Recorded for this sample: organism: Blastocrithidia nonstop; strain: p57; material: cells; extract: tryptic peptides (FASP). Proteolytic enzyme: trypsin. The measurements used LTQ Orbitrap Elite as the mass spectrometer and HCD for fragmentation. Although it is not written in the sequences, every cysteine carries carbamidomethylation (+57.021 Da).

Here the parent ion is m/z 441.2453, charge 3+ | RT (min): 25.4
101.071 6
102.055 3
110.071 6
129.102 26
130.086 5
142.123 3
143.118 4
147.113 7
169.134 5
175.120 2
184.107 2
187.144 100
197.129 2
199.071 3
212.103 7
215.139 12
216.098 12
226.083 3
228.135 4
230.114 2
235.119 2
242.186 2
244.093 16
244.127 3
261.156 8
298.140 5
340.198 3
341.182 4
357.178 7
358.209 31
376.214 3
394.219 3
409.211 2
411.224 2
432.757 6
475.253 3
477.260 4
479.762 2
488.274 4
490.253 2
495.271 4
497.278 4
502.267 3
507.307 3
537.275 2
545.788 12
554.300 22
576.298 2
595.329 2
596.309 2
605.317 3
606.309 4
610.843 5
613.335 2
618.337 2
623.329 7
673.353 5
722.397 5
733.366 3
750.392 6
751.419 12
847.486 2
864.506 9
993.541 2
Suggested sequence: TLNELKQHPNK
Reliability: near certain, 99%
Modified residues: none
Molecular formula: C57H96N18O18
Calculated mass: 1320.7150 Da
Error: -0.7 ppm
Explained intensity: 83%
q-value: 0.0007
Residues whose order the peaks leave open: none
Peak annotations:
101.071 6 imm. Q
102.055 3 imm. E
110.071 6 imm. H
129.102 26 y1-H2O
130.086 5 y1-NH3
142.123 3 unknown
143.118 4 unknown
147.113 7 y1
169.134 5 unknown
175.120 2 unknown
184.107 2 int PN-CO
187.144 100 a2
197.129 2 b2-H2O
199.071 3 unknown
212.103 7 int PN
215.139 12 b2
216.098 12 int NE-CO
226.083 3 int NE-H2O
228.135 4 int LN
230.114 2 unknown
235.119 2 int HP
242.186 2 int LK
244.093 16 int NE
244.127 3 y2-NH3
261.156 8 y2
298.140 5 unknown
340.198 3 y3-H2O
341.182 4 y3-NH3
357.178 7 int LNE
358.209 31 y3
376.214 3 y6++
394.219 3 int KQH
409.211 2 unknown
411.224 2 unknown
432.757 6 y7++
475.253 3 unknown
477.260 4 y4-H2O
479.762 2 unknown
488.274 4 y8-H2O++
490.253 2 unknown
495.271 4 y4
497.278 4 y8++
502.267 3 unknown
507.307 3 int LKQH
537.275 2 unknown
545.788 12 y9-NH3++
554.300 22 y9++
576.298 2 unknown
595.329 2 unknown
596.309 2 unknown
605.317 3 unknown
606.309 4 unknown
610.843 5 y10++
613.335 2 unknown
618.337 2 unknown
623.329 7 y5
673.353 5 unknown
722.397 5 unknown
733.366 3 unknown
750.392 6 unknown
751.419 12 y6
847.486 2 y7-NH3
864.506 9 y7
993.541 2 y8